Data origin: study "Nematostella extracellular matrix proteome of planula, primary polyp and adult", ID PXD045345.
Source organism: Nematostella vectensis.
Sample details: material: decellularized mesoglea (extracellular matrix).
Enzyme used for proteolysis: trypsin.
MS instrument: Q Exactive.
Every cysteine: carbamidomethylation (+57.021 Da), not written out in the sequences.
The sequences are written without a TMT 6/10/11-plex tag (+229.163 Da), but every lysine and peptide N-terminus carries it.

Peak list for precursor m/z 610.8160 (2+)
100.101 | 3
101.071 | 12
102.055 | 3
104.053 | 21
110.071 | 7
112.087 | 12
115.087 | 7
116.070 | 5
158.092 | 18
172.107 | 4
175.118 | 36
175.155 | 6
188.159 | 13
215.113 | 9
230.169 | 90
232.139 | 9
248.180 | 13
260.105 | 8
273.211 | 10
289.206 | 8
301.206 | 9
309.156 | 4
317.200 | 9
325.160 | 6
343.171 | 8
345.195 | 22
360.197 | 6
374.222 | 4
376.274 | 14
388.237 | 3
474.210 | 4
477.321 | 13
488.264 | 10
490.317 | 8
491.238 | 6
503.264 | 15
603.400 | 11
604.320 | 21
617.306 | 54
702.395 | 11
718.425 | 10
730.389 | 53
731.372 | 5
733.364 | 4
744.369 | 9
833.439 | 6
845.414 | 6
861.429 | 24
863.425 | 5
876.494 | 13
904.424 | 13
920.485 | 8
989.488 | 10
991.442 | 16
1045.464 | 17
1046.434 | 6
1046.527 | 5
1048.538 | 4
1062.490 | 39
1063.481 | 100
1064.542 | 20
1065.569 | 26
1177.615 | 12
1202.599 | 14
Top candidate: SGNELMQGR
Chance of being right: 0.99
Other contenders: n/a
PTMs: only the fixed ones
Formula: C46[13C]4H86N15[15N]O17S
Explained intensity: 48%
Backbone bonds with an ion: 8 of 8
Order taken from the database: none
Labelled peaks: imm Q at 101.071 | imm E at 102.055 | imm M at 104.053 | imm R-NH3 at 112.087 | y(1)-NH3 at 158.092 | y(1) at 175.118 | y(2)-NH3 at 215.113 | cleaved tag at 230.169 | y(2) at 232.139 | a(1) at 289.206 | b(1) at 317.200 | y(3)-NH3 at 343.171 | y(3) at 360.197 | b(2) at 374.222 | y(4)-NH3 at 474.210 | b(3) at 488.264 | y(4) at 491.238 | y(5) at 604.320 | b(4) at 617.306 | a(5) at 702.395 | b(5) at 730.389 | y(6) at 733.364 | a(6) at 833.439 | b(6) at 861.429 | y(8) at 904.424 | b(7) at 989.488